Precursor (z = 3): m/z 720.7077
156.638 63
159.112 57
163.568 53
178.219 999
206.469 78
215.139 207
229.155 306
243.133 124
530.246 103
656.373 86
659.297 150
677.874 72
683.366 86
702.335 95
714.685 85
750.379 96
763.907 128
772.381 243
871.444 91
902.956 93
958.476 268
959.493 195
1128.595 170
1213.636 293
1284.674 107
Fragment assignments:
- y4, 530.246
- y5, 659.297
- y6, 772.381
- y7, 871.444
- y8, 958.476
- y10, 1128.595
- y12, 1284.674
- y13^2, 763.907
- y15^2, 902.956
- y16^2, 959.493
- b2, 243.133
- a2, 215.139
Assignment: ELLDYK(gg)GVGISVLEMSHR (99%)
Calculated mass: 2159.1045 Da
Error: -1.5 ppm
Intensity explained: 44%
Cleavages seen: 10 of 17
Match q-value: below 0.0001
Protein match: Phosphoserine aminotransferase (PSAT1, Q9Y617)
Residues: 28-45
Organism: Homo sapiens
Observed mass: 2159.101 Da

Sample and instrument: The biological material was derived from Homo sapiens. The proteins underwent trypsin digestion. Run on Orbitrap Fusion Lumos, fragmented with HCD.